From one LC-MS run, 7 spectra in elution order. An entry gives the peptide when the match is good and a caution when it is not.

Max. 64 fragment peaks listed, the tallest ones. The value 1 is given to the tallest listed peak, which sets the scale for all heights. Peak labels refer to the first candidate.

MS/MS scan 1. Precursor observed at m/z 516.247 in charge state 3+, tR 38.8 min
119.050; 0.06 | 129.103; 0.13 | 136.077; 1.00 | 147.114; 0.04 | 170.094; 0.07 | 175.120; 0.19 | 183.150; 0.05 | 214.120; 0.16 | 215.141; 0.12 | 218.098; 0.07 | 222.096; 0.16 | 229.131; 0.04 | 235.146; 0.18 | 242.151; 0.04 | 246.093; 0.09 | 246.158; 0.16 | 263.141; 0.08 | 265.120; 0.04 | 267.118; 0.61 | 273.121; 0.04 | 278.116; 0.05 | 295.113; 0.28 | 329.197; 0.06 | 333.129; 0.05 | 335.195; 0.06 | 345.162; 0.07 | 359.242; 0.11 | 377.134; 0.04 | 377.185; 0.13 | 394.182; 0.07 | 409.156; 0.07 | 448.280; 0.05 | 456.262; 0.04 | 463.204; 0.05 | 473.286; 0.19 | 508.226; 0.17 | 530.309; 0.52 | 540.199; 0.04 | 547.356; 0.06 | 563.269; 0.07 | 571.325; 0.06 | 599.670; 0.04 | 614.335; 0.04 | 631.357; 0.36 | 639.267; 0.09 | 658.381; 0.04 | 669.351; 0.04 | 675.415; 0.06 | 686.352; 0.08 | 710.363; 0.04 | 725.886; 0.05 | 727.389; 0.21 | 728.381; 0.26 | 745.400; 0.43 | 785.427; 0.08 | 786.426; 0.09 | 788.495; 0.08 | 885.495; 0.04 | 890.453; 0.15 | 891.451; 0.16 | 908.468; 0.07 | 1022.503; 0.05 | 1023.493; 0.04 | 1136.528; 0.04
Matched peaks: 175.12 y1; 246.16 y2; 359.24 y3; 473.29 y4; 530.31 y5; 631.36 y6; 745.40 y7; 908.47 y8; 295.11 b2; 394.18 b3; 508.23 b4; 639.27 b5; 229.13 y2-NH3; 456.26 y4-NH3; 614.34 y6-NH3; 727.39 y7-H2O; 728.38 y7-NH3; 890.45 y8-H2O; 1136.53 y10-NH3; 267.12 a2; 214.12 internal-VN; 218.10 internal-NM-CO; 235.15 internal-YV-CO; 246.09 internal-NM; 263.14 internal-YV; 273.12 internal-NTG; 278.12 internal-YN; 345.16 internal-VNM; 377.19 internal-YVN; 409.16 internal-NMY; 136.08 imm. Y; 891.45 y8-H2O+i
What it could be:
- MYVNMYNTGNIAR, 99%
Theoretical neutral mass: 1545.7068 Da
Precursor neutral mass: 1545.719 Da

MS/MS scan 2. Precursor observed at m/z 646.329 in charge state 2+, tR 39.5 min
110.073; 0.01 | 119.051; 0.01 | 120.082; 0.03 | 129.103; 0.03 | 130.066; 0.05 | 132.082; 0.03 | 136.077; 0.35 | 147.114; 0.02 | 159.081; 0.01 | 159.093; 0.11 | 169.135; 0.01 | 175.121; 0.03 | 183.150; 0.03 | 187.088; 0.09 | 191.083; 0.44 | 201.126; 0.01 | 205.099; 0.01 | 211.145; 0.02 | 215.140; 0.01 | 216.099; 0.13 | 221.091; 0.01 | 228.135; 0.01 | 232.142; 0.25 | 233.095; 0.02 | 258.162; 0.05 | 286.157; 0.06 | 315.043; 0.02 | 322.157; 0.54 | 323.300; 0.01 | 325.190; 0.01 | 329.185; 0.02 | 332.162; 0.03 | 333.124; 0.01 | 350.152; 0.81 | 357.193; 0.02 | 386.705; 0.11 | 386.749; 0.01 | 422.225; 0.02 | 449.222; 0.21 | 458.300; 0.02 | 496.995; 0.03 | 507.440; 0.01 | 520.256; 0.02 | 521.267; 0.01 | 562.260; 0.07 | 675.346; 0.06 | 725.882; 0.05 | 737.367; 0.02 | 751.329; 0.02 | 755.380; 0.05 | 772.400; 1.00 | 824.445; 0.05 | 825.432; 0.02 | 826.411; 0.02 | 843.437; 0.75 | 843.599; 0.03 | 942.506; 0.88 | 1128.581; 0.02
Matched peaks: 175.12 y1; 232.14 y2; 562.26 y5; 675.35 y6; 772.40 y7; 386.71 y7(2+); 843.44 y8; 422.23 y8(2+); 942.51 y9; 1128.58 y10; 350.15 b2; 449.22 b3; 520.26 b4; 755.38 y7-NH3; 825.43 y8-H2O; 826.41 y8-NH3; 322.16 a2; 183.15 internal-PL-CO; 211.15 internal-PL; 216.10 internal-NT; 228.14 internal-LN; 258.16 internal-WV-CO; 286.16 internal-WV; 325.19 internal-PLN; 329.19 internal-LNT; 357.19 internal-WVA; 136.08 imm. Y; 159.09 imm. W
What it could be:
- YWVAPLNTDGR, 99%
Theoretical neutral mass: 1290.6357 Da
Precursor neutral mass: 1290.643 Da

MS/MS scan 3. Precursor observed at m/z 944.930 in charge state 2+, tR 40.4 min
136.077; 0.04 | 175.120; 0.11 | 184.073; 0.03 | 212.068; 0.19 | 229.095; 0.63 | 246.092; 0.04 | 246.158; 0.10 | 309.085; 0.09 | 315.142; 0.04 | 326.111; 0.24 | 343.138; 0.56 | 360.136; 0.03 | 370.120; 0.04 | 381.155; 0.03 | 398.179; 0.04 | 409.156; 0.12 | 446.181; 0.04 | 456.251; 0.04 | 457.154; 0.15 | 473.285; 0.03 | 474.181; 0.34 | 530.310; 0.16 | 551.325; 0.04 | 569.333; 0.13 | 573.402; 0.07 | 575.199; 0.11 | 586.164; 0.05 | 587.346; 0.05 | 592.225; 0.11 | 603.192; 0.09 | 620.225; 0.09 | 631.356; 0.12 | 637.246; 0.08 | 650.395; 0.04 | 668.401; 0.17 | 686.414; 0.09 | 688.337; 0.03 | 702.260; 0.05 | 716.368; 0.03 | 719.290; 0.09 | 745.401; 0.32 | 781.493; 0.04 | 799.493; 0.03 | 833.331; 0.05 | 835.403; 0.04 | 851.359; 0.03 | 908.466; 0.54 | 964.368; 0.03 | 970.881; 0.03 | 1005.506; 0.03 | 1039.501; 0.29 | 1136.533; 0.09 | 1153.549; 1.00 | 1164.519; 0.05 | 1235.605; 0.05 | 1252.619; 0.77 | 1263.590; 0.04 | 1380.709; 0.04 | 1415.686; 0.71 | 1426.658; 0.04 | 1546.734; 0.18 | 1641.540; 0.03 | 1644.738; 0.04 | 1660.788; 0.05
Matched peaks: 175.12 y1; 246.16 y2; 473.29 y4; 530.31 y5; 631.36 y6; 745.40 y7; 908.47 y8; 1039.50 y9; 1153.55 y10; 1252.62 y11; 1415.69 y12; 1546.73 y13; 229.10 b2; 343.14 b3; 474.18 b4; 637.25 b5; 1136.53 y10-NH3; 212.07 b2-NH3; 326.11 b3-NH3; 457.15 b4-NH3; 620.23 b5-NH3; 719.29 b6-NH3; 833.33 b7-NH3; 964.37 b8-NH3; 315.14 a3; 246.09 internal-NM; 360.14 internal-NNM; 409.16 internal-NMY; 136.08 imm. Y
What it could be:
- NNNMYVNMYNTGNIAR, 99%
Theoretical neutral mass: 1887.8356 Da
Precursor neutral mass: 1887.845 Da

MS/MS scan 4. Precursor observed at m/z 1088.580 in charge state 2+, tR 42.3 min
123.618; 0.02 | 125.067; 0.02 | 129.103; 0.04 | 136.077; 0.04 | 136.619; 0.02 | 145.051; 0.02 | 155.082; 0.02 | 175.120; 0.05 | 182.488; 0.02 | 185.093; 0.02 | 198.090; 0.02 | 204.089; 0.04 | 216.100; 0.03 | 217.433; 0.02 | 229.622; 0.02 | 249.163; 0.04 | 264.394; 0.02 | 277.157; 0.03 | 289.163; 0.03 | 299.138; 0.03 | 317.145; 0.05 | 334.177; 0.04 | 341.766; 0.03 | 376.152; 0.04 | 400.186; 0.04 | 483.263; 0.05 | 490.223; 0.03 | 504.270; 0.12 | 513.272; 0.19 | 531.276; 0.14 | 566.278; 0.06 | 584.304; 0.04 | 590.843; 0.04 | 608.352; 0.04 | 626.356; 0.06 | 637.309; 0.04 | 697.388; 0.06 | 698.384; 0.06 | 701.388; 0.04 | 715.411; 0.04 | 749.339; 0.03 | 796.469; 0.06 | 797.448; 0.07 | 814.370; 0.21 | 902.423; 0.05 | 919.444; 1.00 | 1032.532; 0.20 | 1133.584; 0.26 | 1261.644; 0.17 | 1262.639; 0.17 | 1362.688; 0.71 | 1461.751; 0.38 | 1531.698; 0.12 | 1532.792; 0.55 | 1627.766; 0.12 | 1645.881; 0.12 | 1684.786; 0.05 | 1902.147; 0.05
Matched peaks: 175.12 y1; 289.16 y2; 566.28 y4; 637.31 y5; 919.44 y8; 1032.53 y9; 1133.58 y10; 1261.64 y11; 1362.69 y12; 1461.75 y13; 1532.79 y14; 1645.88 y15; 531.28 b5; 715.41 b7; 902.42 y8-NH3; 513.27 b5-H2O; 626.36 b6-H2O; 697.39 b7-H2O; 698.38 b7-NH3; 796.47 b8-H2O; 797.45 b8-NH3; 198.09 internal-TN-H2O; 216.10 internal-TN; 299.14 internal-TTN-H2O; 317.15 internal-TTN; 136.08 imm. Y; 1262.64 y11+i
What it could be:
- LTTNTIAVTQTLPNAAYNNR, 99%
Theoretical neutral mass: 2175.1284 Da
Precursor neutral mass: 2175.145 Da

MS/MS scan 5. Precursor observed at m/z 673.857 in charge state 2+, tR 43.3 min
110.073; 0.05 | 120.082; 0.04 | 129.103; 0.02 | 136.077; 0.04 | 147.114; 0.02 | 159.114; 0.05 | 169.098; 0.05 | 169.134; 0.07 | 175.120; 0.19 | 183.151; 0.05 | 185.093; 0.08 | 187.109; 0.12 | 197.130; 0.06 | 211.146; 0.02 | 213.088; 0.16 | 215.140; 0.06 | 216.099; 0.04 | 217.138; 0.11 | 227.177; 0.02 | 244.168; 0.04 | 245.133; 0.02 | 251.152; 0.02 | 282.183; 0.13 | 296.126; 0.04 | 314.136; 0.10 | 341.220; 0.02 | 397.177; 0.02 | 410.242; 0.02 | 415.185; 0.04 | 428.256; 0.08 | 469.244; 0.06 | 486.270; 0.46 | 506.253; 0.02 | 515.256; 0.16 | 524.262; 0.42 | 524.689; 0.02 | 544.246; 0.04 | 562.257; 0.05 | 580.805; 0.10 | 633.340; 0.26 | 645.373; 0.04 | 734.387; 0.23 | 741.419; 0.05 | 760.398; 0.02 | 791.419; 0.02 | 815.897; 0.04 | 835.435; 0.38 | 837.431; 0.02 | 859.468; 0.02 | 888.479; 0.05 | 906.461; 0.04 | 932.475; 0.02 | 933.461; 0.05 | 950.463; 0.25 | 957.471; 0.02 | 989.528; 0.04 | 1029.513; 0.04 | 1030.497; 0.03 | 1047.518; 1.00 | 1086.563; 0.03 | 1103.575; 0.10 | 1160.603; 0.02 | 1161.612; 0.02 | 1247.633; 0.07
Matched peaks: 175.12 y1; 486.27 y4; 633.34 y5; 734.39 y6; 835.44 y7; 950.46 y8; 1047.52 y9; 524.26 y9(2+); 1160.60 y10; 580.81 y10(2+); 1247.63 y11; 187.11 b2; 469.24 y4-NH3; 1029.51 y9-H2O; 1030.50 y9-NH3; 515.26 y9-H2O(2+); 169.10 b2-H2O; 282.18 b3-H2O; 159.11 a2; 169.13 internal-PV-CO; 183.15 internal-LP-CO; 185.09 internal-PD-CO; 197.13 internal-PV; 211.15 internal-LP; 213.09 internal-PD; 296.13 internal-PDT-H2O; 314.14 internal-PDT; 415.19 internal-PDTT; 562.26 internal-PDTTF; 120.08 imm. F; 1161.61 y10+i
What it could be:
- VSLPDTTFPVDR, 99%
Theoretical neutral mass: 1345.6878 Da
Precursor neutral mass: 1345.699 Da

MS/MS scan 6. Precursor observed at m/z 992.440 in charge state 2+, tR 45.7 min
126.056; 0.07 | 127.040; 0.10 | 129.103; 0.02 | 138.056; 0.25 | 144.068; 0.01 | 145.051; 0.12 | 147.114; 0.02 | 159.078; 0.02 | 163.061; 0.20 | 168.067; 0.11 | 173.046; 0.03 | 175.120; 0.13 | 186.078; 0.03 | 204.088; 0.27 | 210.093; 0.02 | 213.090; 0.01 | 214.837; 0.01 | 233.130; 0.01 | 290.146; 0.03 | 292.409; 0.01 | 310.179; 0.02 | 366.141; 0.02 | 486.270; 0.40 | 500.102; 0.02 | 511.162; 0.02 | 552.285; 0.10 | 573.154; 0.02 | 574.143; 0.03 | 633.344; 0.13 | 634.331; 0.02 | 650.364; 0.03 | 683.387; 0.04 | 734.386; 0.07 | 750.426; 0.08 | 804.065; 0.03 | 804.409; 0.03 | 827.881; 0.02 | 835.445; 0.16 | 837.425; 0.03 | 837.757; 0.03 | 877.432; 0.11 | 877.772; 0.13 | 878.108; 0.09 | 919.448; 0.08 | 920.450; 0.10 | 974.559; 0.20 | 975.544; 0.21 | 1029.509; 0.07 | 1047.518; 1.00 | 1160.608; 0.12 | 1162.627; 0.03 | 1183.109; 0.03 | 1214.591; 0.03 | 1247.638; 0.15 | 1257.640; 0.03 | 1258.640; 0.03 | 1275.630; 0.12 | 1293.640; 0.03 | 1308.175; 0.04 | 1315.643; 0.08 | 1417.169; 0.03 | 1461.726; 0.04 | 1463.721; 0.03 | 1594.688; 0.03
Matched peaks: 175.12 y1; 290.15 y2; 486.27 y4; 633.34 y5; 734.39 y6; 835.45 y7; 1047.52 y9; 1160.61 y10; 1247.64 y11; 1594.69 b14; 1029.51 y9-H2O; 213.09 internal-PD
What it could be:
- TC(cam)QC(cam)SVSLPDTTFPVDR at M+1, 45%
- TC(cam)Q(deam)C(cam)SVSLPDTTFPVDR, 45%
Precursor neutral mass: 1982.865 Da (M+1 peak)

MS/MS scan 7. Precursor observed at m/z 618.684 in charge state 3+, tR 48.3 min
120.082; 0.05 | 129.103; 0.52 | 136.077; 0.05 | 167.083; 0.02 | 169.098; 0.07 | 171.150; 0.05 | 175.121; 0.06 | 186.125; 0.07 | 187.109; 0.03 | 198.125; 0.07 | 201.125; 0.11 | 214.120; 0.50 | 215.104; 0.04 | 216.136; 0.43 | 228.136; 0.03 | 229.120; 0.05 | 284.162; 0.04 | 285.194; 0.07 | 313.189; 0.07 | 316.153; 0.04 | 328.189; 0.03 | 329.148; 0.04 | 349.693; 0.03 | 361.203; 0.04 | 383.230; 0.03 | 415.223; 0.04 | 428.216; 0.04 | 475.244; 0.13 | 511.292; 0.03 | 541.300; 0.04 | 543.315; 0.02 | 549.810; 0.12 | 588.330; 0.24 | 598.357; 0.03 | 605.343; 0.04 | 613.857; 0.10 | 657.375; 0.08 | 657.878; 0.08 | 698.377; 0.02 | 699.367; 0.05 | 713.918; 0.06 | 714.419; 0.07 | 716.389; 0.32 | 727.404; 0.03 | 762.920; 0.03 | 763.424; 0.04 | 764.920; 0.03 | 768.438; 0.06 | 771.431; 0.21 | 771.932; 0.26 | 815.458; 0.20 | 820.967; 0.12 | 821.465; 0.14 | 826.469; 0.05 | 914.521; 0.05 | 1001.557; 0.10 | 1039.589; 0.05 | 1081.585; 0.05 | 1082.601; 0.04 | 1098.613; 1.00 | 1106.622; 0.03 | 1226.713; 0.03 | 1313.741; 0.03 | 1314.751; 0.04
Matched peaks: 175.12 y1; 361.20 y2; 475.24 y3; 588.33 y4; 716.39 y5; 815.46 y6; 914.52 y7; 1001.56 y8; 1098.61 y9; 549.81 y9(2+); 1226.71 y10; 613.86 y10(2+); 1313.74 y11; 657.38 y11(2+); 713.92 y12(2+); 771.43 y13(2+); 820.97 y14(2+); 214.12 b3; 313.19 b4; 428.22 b5; 541.30 b6; 1039.59 b11; 699.37 y5-NH3; 1081.59 y9-NH3; 605.34 y10-NH3(2+); 762.92 y13-NH3(2+); 511.29 b11-H2O(2+); 186.13 a3; 285.19 a4; 169.10 internal-SV-H2O; 187.11 internal-SV; 198.13 internal-SK-H2O; 201.13 internal-IS; 215.10 internal-VN(deam); 216.14 internal-SK; 228.14 internal-VQ; 229.12 internal-N(deam)I; 284.16 internal-PSV; 316.15 internal-N(deam)IS; 328.19 internal-VN(deam)I; 383.23 internal-PSVV; 415.22 internal-VN(deam)IS; 657.88 y11(2+)+i; 714.42 y12(2+)+i; 763.42 y13-NH3(2+)+i; 771.93 y13(2+)+i; 821.47 y14(2+)+i; 1314.75 y11+i
What it could be:
- GGVVN(deam)ISKPSVVQLNWR, 99%
Theoretical neutral mass: 1853.0159 Da
Precursor neutral mass: 1853.030 Da

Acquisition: Organism: Homo sapiens. The spectra were recorded with HCD fragmentation.